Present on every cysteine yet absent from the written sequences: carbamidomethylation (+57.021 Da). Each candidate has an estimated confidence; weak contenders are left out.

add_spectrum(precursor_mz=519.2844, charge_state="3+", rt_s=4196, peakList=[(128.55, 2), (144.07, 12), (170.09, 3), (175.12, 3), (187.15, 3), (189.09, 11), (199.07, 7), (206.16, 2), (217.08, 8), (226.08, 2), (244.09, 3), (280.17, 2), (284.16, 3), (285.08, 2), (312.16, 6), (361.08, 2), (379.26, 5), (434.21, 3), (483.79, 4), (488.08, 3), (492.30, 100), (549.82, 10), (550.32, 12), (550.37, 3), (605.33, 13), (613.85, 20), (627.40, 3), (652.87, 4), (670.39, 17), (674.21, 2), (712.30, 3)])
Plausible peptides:
  DTLQDPELLRVTR - 99%
Elemental formula: C66H114N20O23
Intensity explained: 81%
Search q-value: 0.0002
Observed mass: 1554.831 Da
Residues the ladder does not order: D1-T2, P6-E7, L8-T12
Fragment matches: 175.12 (y1), 379.26 (y6(2+)), 492.30 (y8(2+)), 549.82 (y9(2+)), 613.85 (y10(2+)), 670.39 (y11(2+)), 217.08 (b2), 627.40 (y5-NH3), 483.79 (y8-NH3(2+)), 605.33 (y10-NH3(2+)), 199.07 (b2-H2O), 312.16 (b3-H2O), 189.09 (a2), 244.09 (int(QD)), 550.32 (y9(2+) 13C)

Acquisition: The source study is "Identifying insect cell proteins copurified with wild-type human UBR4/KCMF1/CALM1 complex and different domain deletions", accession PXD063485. Sample source (organism): Trichoplusia ni. Conditions of this sample: strain: High Five cells; material: purified recombinant human UBR4/KCMF1/CALM1 complex with copurified insect proteins; extract: HisTrap affinity and size-exclusion purification. For digestion, Asp-N was used. Spectra were recorded on Orbitrap Exploris 480 using HCD fragmentation.